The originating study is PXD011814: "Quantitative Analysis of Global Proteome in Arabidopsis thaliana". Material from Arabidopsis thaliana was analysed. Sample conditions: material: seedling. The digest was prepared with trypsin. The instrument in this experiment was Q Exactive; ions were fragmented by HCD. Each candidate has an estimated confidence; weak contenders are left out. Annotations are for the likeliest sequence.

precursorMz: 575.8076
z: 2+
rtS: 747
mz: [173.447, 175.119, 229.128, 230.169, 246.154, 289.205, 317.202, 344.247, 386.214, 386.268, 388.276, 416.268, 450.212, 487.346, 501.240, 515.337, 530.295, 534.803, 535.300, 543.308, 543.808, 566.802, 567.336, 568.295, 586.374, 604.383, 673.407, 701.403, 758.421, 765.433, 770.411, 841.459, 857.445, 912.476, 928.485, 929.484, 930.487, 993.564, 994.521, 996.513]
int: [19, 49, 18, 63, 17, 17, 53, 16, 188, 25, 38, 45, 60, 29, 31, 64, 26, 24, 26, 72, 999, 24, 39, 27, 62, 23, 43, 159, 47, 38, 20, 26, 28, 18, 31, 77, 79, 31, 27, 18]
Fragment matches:
175.119 → y_1
229.128 → y_2-NH3
230.169 → whole tag
246.154 → y_2
289.205 → a_1
317.202 → b_1
386.214 → y_4-CH4SO
388.276 → a_2
416.268 → b_2
450.212 → y_4
487.346 → a_3
501.240 → y_5-CH4SO
515.337 → b_3
543.808 → precursor-CH4SO++
566.802 → precursor-H2O++
586.374 → b_4
673.407 → a_5
701.403 → b_5
758.421 → b_6
770.411 → y_8-CH4SO
841.459 → b_7-CH4SO
Leading candidate: (+229.16)-SVVAN(+0.98)GM(+15.99)AR
Certainty: 99%
Other possibilities: nothing close
Error: -0.7 ppm | Intensity explained: 76% | Bond coverage: 8 of 8 | Precursor neutral mass: 1149.601 Da | Order not shown by the fragments: none